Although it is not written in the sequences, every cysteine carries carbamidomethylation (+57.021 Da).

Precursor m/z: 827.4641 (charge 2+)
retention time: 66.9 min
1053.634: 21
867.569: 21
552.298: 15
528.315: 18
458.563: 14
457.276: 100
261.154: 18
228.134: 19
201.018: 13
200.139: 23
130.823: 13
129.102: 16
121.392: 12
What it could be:
  NLNCVWIIIAPVNK - 90%
PTMs: only the fixed ones
Formula: C76H124N20O19S
Bond coverage: 6 of 13
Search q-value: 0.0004
Organism: Homo sapiens
Order not fixed by the main ion series: N1-L2, N3-V5, P11-V12, N13-K14
Matched peaks:
129.102 → y1-H2O
200.139 → a2
228.134 → b2
261.154 → y2
457.276 → y4
528.315 → y5
867.569 → y8
1053.634 → y9

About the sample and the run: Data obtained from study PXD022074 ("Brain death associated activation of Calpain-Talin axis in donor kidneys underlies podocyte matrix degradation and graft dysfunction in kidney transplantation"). In terms of species, the sample is from Homo sapiens. Experimental condition: run type: fraction series; material: kidney cortex biopsy, pooled; fraction: gel slice 01. The peptides result from digestion with trypsin. These spectra were measured on Q Exactive HF.